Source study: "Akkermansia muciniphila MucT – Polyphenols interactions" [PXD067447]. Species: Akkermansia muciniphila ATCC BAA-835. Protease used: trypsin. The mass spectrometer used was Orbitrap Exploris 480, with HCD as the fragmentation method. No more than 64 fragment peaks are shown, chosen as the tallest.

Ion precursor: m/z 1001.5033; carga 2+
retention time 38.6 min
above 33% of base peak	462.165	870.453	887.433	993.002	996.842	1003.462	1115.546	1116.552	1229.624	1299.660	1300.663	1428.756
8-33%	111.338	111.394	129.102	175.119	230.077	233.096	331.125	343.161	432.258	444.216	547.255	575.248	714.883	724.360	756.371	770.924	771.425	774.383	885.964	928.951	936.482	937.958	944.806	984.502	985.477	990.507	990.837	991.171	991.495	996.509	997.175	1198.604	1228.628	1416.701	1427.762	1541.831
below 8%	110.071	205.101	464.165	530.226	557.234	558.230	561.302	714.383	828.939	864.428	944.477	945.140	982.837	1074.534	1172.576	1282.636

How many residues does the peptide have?
Number of residues: 16.

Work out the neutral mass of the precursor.
Mass (neutral) 2000.992 Da, computed as (m/z − 1.00728) × 2.

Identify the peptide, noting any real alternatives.
MTNDIKALIDYYEREK
Match probability: 0.99

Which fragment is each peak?
129.102,y1-H2O
205.101,a2
233.096,b2
331.125,internal-TND
343.161,internal-NDI
432.258,y3
462.165,b4
547.255,a5
557.234,b5-H2O
558.230,b5-NH3
561.302,y4
575.248,b5
714.383,y11++
724.360,y5
756.371,b7-H2O
770.924,y12++
774.383,b7
870.453,b8-NH3
887.433,y6
993.002,p-NH3++
1115.546,y8
1228.628,y9
1282.636,y10-NH3
1299.660,y10
1427.762,y11

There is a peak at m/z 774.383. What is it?
The signal at m/z 774.383 corresponds to b7, namely the first 7 residues (MTNDIKA), charge 1+.

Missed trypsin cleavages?
The chain stayed uncut after K6 and R14, which makes 2.

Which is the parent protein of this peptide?
Transcription termination/antitermination protein NusA (nusA, B2UQQ4), residues 1 to 16.

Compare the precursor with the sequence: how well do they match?
The calculated m/z equals 1001.5011; accordingly, the error equals +2.2 ppm.